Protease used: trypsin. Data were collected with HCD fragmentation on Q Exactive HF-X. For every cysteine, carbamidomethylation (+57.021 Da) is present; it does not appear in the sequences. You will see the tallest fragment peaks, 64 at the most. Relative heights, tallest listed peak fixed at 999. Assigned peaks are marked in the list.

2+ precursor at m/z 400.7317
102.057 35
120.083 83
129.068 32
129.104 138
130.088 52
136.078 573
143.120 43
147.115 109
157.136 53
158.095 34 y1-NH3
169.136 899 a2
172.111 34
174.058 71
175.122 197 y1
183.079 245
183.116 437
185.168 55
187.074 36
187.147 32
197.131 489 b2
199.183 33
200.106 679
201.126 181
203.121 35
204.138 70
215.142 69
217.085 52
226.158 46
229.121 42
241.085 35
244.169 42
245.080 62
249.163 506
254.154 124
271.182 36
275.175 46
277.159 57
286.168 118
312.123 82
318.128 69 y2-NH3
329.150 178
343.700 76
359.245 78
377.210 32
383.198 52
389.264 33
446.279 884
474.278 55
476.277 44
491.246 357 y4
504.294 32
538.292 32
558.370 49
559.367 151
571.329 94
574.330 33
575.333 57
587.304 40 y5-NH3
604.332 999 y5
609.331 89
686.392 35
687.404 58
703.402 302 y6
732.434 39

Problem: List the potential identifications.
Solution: PVLGVCR
How sure: fairly high

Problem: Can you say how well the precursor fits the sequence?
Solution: Expected m/z 400.7260; deviation +14.2 ppm.

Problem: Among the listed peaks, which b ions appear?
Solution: b2.

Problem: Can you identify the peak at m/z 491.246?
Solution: m/z 491.246: y4, the last 4 residues (GVCR), charge 1+.